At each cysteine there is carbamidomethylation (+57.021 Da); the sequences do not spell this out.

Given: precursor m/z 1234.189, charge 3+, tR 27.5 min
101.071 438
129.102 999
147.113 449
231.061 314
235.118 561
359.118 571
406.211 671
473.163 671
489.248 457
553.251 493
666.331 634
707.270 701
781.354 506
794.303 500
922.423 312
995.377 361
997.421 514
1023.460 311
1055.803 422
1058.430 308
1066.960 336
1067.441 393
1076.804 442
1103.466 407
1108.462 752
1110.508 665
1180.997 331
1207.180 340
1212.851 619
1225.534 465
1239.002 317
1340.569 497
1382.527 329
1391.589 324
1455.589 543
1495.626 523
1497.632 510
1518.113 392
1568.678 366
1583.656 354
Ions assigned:
101.071: Q immonium
129.102: y_1-H2O
147.113: y_1
231.061: b_2
235.118: int(PH)
359.118: b_3
406.211: y_3
473.163: b_4
489.248: y_4-CH4SO
553.251: y_4
666.331: y_5
707.270: b_6
781.354: y_6
794.303: b_7
922.423: y_15++
995.377: b_9
997.421: y_8
1058.430: b_18-NH3++
1103.466: y_18++
1108.462: b_10
1110.508: y_9
1180.997: b_20++
1212.851: precursor-CH4SO+++
1225.534: y_10
1340.569: y_11
1382.527: b_12
1391.589: y_12-CH4SO
1455.589: y_12
1495.626: b_13
1497.632: y_25++
1518.113: b_26++
1568.678: y_13
Candidates, best first: {"DDQNPHSSNICNISCDKFLDDDLTDDIM[Oxidation]CVK": "99%"}
Mods: oxidation on M28
Molecular formula: C149H234N42O60S4
Calculated mass: 3699.5433 Da
Backbone bonds with an ion: 21 of 30
Protein's organism: Bos taurus
Observed mass: 3699.545 Da
Residues the ladder does not order: P5-H6, S8-N9, C11-N12, S14-D16, K17-F18, T24-D25, C29-V30

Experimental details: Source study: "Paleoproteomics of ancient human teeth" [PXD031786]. Sample organism: Homo sapiens. Peptides were generated by digestion with trypsin. Acquired on Orbitrap Exploris 480.